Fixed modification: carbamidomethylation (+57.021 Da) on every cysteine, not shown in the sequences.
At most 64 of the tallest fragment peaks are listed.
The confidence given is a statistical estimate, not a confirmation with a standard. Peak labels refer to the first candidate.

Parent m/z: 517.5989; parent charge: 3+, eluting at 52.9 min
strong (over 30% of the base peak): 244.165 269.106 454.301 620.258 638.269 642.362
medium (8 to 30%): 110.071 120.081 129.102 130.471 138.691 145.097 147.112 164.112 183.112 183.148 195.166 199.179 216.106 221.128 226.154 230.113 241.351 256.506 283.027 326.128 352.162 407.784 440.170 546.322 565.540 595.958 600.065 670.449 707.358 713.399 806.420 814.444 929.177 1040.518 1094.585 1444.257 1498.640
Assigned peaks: 147.112 (y1) | 244.165 (y2) | 454.301 (y4) | 642.362 (y6) | 713.399 (y7) | 814.444 (y8) | 269.106 (b2) | 326.128 (b3) | 440.170 (b5) | 638.269 (b7) | 129.102 (y1-H2O) | 226.154 (y2-H2O) | 1094.585 (y11-NH3) | 620.258 (b7-H2O) | 230.113 (internal TAG) | 110.071 (H immonium)
Proposed peptide: MHGGGPTVTAGMPLPK (confidence 99%)
Molecular formula: C67H111N19O19S2
Calculated mass: 1549.7745 Da
Mass error: +0.2 ppm
Explained intensity: 54%
Cleavages seen: 10 of 15
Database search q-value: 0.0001
Organism: Sparus aurata
Order not fixed by the main ion series: M1-H2, P6-T7, G11-M12, P13-L14

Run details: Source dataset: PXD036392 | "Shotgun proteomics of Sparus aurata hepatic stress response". The biological material was derived from Sparus aurata. Conditions of this sample: material: liver; trial: hypoxia; time: 48 h. The protease used was trypsin. MS used: Q Exactive.